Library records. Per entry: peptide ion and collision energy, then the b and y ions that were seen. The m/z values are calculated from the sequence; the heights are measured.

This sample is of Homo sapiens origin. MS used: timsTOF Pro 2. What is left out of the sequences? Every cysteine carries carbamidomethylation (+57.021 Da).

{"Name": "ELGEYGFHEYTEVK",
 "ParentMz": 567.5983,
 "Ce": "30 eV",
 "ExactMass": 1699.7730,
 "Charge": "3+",
 "mz_array": [246.181, 453.222, 476.271, 526.756, 555.267, 592.261, 636.798, 639.335, 701.320, 729.830, 768.377, 786.372, 905.436, 1052.505, 1109.526, 1272.589, 1326.564],
 "intensity_array": [17, 33, 19, 18, 48, 12, 59, 17, 20, 100, 35, 14, 11, 13, 16, 10, 7],
 "annotation": ["y2", "y7(2+)", "y4", "y8(2+)", "y9(2+)", "b5", "y10(2+)", "y5", "y11(2+)", "y12(2+)", "y6", "y13(2+)", "y7", "y8", "y9", "y10", "b11"]}

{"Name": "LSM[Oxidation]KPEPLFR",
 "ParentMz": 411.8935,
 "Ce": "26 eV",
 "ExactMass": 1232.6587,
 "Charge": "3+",
 "mz_array": [322.187, 435.271, 443.761, 532.324, 560.795, 573.307, 661.367, 702.349, 758.420, 886.515],
 "intensity_array": [17, 10, 28, 49, 33, 26, 10, 15, 100, 18],
 "annotation": ["y2", "y3", "y7(2+)", "y4", "y9(2+)", "b5", "y5", "b6", "y6", "y7"]}

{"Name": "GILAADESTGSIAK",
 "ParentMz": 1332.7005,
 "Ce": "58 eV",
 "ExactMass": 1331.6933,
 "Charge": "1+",
 "mz_array": [355.234, 418.266, 475.287, 541.298, 576.335, 663.367, 670.341, 757.373, 792.410, 858.420, 907.437, 915.442, 978.474, 1002.474, 1049.511, 1115.558, 1162.595, 1186.595],
 "intensity_array": [68, 27, 100, 70, 35, 13, 52, 43, 71, 13, 15, 85, 73, 81, 35, 44, 29, 44],
 "annotation": ["b4", "y4", "y5", "b6", "y6", "y7", "b7", "b8", "y8", "b9", "y9", "b10", "y10", "b11", "y11", "b12", "y12", "b13"]}

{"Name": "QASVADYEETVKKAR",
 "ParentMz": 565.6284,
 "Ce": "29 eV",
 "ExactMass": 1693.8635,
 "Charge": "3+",
 "mz_array": [200.103, 246.156, 287.135, 351.735, 374.251, 457.241, 480.777, 502.346, 562.309, 601.414, 619.822, 655.341, 702.462, 704.875, 735.331, 748.391, 783.910, 831.505, 864.373, 960.547, 1123.611, 1238.638, 1309.675],
 "intensity_array": [27, 30, 17, 24, 45, 57, 32, 28, 82, 26, 71, 86, 38, 31, 13, 100, 95, 43, 6, 35, 13, 26, 37],
 "annotation": ["b2", "y2", "b3", "y6(2+)", "y3", "b5", "y8(2+)", "y4", "y9(2+)", "y5", "y10(2+)", "y11(2+)", "y6", "y12(2+)", "b7", "y13(2+)", "y14(2+)", "y7", "b8", "y8", "y9", "y10", "y11"]}